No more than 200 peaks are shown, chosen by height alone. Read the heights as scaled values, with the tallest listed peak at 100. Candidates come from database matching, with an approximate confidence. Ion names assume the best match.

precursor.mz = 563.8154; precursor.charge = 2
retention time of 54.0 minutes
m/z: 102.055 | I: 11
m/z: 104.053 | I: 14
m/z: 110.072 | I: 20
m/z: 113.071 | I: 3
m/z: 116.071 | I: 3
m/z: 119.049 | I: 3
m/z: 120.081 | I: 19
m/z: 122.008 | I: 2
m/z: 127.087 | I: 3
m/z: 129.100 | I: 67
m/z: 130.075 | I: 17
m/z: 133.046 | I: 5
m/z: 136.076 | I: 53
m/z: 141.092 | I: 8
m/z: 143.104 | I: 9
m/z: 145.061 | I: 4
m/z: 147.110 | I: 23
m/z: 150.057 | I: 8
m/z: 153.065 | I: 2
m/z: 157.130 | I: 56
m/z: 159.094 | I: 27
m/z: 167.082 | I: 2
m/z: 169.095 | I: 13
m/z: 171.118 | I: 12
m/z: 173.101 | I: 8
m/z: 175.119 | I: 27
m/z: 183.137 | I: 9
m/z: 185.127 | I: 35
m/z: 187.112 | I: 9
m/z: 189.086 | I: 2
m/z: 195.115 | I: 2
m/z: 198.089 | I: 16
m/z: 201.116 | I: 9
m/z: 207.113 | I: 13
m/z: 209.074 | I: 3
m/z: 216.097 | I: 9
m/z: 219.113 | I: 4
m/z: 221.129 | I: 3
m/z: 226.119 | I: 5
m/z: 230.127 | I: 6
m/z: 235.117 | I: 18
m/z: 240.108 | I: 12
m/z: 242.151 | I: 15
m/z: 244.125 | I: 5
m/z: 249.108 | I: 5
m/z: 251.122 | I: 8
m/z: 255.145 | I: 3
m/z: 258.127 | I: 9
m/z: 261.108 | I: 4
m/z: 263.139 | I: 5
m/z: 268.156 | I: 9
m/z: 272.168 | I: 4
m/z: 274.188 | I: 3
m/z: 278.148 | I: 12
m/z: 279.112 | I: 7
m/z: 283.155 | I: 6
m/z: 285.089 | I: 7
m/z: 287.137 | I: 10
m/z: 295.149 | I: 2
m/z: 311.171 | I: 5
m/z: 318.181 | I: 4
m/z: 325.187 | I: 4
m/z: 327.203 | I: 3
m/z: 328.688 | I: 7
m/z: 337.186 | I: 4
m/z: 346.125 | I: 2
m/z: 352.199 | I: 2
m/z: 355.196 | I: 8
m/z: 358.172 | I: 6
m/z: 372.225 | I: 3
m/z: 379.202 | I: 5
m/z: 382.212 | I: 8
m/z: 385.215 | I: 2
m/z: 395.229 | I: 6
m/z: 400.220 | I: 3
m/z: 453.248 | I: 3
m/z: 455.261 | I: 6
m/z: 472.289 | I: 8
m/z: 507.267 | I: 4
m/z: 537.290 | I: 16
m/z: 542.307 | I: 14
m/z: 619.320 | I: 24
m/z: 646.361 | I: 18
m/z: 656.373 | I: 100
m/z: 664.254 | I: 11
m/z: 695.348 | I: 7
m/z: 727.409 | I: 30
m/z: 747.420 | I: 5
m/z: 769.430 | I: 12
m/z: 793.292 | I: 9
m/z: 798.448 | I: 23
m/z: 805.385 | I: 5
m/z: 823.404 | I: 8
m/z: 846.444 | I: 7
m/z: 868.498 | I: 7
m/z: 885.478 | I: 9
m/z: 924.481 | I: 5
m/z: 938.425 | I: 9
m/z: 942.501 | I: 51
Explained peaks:
175.119  y1 +R
472.289  y4 +PLS
656.373  y6 +PS
328.688  y6²⁺
727.409  y7 +A
798.448  y8 +A
885.478  y9 +S
942.501  y10 +G
185.127  b2 +AL
242.151  b3 +G
400.220  b5 +SA
455.261  y4-NH3
924.481  y10-H2O
311.171  b4-H2O
382.212  b5-H2O
453.248  b6-H2O
372.225  a5
198.089  int GSA-H2O
216.097  int GSA
287.137  int GSAA
395.229  int PSPL
Match: ALGSAAPSPLSR
Match confidence: high, 99%
Formula: C48H83N15O16
Error: +1.8 ppm
Backbone bonds with an ion: 7 of 11
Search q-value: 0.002
From protein: Nuclear pore complex protein Nup133 (NUP133, A0A8V0Y4X5)
Taxon: Gallus gallus
Order not fixed by the main ion series: A1-L2, P7-S8, P9-S11

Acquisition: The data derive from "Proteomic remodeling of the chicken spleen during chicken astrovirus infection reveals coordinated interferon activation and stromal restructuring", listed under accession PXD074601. Derived from Gallus gallus. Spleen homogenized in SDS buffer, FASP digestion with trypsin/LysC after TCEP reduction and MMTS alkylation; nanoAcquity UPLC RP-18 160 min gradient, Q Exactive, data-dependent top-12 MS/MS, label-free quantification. Recorded for this sample: strain: specific-pathogen-free White Leghorn; material: spleen; time: 4 days post-infection. Proteins were digested with trypsin. MS instrument: Q Exactive.